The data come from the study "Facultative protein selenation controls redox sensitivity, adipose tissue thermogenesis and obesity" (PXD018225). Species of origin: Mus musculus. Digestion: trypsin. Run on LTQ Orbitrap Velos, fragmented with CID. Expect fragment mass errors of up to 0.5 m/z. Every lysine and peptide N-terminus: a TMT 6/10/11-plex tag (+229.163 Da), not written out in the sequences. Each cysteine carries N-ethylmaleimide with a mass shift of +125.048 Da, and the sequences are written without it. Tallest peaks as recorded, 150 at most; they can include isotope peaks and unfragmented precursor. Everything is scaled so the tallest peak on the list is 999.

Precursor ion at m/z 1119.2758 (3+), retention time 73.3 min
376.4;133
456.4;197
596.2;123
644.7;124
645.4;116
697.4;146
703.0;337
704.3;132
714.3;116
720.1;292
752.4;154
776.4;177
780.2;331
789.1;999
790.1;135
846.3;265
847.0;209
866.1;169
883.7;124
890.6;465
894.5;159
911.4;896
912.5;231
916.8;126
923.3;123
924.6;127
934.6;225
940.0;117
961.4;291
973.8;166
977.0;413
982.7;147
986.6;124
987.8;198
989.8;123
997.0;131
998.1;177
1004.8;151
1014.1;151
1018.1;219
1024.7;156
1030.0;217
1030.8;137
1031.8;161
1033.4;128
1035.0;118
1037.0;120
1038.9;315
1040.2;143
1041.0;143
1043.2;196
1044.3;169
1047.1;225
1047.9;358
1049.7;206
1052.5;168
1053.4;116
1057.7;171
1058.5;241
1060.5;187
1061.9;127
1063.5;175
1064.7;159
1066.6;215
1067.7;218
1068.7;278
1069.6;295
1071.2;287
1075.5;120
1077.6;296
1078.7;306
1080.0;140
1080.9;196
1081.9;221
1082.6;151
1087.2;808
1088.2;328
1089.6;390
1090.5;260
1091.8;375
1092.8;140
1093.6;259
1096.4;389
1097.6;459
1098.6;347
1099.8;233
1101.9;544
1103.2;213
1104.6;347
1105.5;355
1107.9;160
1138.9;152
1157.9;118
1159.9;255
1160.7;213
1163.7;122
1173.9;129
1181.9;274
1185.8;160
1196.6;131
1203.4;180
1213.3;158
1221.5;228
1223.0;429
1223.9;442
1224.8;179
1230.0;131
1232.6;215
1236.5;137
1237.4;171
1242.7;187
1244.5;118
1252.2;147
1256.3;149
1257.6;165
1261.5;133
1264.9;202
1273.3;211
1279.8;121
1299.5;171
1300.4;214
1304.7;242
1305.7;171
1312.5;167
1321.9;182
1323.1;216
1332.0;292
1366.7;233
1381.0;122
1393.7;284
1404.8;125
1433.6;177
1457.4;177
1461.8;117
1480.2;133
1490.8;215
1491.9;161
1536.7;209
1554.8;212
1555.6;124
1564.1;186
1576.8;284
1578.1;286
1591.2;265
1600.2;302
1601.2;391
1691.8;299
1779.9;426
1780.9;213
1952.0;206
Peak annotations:
376.4 → y1
1089.6 → y5
1404.8 → y7
703.0 → y7²⁺
1576.8 → y9
789.1 → y9²⁺
1691.8 → y10
1223.0 → y17²⁺
1457.4 → y22²⁺
911.4 → b7
456.4 → b7²⁺
720.1 → b12²⁺
776.4 → b13²⁺
1779.9 → b15
890.6 → b15²⁺
1952.0 → b17
977.0 → b17²⁺
1490.8 → b23²⁺
1104.6 → b9-NH3
912.5 → b7+i
1780.9 → b15+i
Candidate: GRPNAADLPSVMLLN(deam)GDCSENLKK
Certainty: 99%
PTMs: deamidation on N15
Calculated mass: 3354.7884 Da
Precursor mass error: +5.1 ppm
Bonds covered: 9 of 23
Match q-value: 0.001
From protein: Clustered mitochondria protein homolog (Cluh, A0A0R4J140)
Species: Mus musculus
Residues whose order the peaks leave open: G1-R2, P3-D7, L8-M12, G16-D17, C18-S19, E20-K23